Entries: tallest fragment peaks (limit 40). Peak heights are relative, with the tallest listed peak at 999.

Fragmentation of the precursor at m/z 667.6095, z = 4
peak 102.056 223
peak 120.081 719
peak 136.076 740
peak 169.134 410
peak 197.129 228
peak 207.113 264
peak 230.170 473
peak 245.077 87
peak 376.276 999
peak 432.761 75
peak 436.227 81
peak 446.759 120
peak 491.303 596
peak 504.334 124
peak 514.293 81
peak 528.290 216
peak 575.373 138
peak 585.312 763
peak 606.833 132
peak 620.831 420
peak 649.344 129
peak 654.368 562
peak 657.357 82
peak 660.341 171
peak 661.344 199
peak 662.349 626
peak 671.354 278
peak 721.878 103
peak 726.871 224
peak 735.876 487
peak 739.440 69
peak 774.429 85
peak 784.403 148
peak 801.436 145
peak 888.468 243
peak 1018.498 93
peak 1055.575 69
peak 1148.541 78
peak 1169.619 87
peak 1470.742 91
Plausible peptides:
1. [TMT6plex]-RLETYYNATEPVISFYDK[TMT6plex], probability 99%
Modified residues: a TMT 6/10/11-plex tag on the N-terminus and a TMT 6/10/11-plex tag on K18 | Monoisotopic mass: 2666.3998 Da | Error: +3.4 ppm | Intensity explained: 82% | Bond coverage: 12 of 17 | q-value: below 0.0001 | Taxon: Mus musculus | Neutral mass: 2666.409 Da | Order not fixed by the main ion series: R1-Y5, V12-I13
Identified fragments:
102.056  Imm-E
120.081  Imm-F
136.076  Imm-Y
169.134  PV-CO internal
197.129  PV internal
230.170  whole tag
376.276  y1
436.227  y5-NH3 2+
446.759  b5 2+
491.303  y2
528.290  b6 2+
585.312  b7 2+
620.831  b8 2+
654.368  y3
662.349  b9-H2O 2+
671.354  b9 2+
726.871  b10-H2O 2+
735.876  b10 2+
784.403  b11 2+
801.436  y4
888.468  y5
1055.575  b6
1169.619  b7
1470.742  b10

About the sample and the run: This sample is of Mus musculus origin. Experimental condition: material: skeletal muscle. Proteolytic enzyme: trypsin. The mass spectrometer used for acquisition was Q Exactive HF.